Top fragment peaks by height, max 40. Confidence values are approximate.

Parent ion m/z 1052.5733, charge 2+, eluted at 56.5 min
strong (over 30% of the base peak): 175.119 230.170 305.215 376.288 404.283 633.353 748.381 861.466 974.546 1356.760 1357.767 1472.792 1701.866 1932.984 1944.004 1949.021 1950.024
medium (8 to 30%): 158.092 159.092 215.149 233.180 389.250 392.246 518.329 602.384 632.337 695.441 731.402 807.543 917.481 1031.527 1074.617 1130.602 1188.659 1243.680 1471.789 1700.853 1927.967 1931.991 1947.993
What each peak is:
- y1, 175.119
- y3, 389.250
- y5, 632.337
- y6, 731.402
- y7, 917.481
- y8, 1031.527
- y9, 1130.602
- y10, 1243.680
- y11, 1356.760
- y12, 1471.789
- y14, 1700.853
- b1, 404.283
- b2, 518.329
- b3, 633.353
- b4, 748.381
- b5, 861.466
- b6, 974.546
- b10, 1472.792
- y1-NH3, 158.092
- a1, 376.288
- immonium W, 159.092
- tag ion, 305.215
- y11 isotope, 1357.767
Suggested sequence: [TMTpro]-VNDDIIVNWVNETLR
Confidence: firm, 99%
Molecular formula: C87[13C]7H151N23[15N]2O29
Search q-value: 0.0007
From protein: Plastin-2 (LCP1, P13796)
Location: 516-530
Taxon: Homo sapiens

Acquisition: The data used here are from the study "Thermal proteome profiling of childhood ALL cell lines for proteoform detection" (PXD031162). Species sampled: Homo sapiens. Proteolytic enzyme: trypsin. For these measurements the instrument was Q Exactive HF and fragmentation was done by HCD.